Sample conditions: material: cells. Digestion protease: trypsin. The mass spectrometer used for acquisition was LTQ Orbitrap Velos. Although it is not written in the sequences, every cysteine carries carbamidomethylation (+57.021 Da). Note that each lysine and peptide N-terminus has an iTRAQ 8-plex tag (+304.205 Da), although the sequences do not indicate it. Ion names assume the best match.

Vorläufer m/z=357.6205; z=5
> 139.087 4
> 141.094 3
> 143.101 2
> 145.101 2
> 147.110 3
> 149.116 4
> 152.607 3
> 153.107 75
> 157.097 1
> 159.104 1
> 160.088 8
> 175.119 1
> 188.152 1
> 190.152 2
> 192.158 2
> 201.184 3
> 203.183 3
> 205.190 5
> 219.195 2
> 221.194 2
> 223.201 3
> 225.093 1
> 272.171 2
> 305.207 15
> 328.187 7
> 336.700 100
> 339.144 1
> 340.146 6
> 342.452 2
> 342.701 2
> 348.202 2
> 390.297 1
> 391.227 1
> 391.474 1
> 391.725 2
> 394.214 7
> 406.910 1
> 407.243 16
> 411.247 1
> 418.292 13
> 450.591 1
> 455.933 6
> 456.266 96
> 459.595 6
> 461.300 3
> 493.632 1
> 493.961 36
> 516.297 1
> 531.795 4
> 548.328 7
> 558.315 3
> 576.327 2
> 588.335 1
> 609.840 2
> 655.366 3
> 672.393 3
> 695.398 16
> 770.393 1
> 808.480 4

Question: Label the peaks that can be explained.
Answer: 175.119 -> y1, 272.171 -> y2, 672.393 -> y5, 336.700 -> y5(2+), 394.214 -> y6(2+), 407.243 -> y7(3+), 456.266 -> y8(3+), 418.292 -> b1, 411.247 -> y3-NH3, 558.315 -> y4-NH3, 655.366 -> y5-NH3, 328.187 -> y5-NH3(2+), 770.393 -> y6-NH3, 548.328 -> b4-NH3(2+), 390.297 -> a1, 695.398 -> internal-FKD

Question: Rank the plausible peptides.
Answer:
1) IFKDPFRPR | firm

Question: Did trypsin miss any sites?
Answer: 1, C-terminal to K3.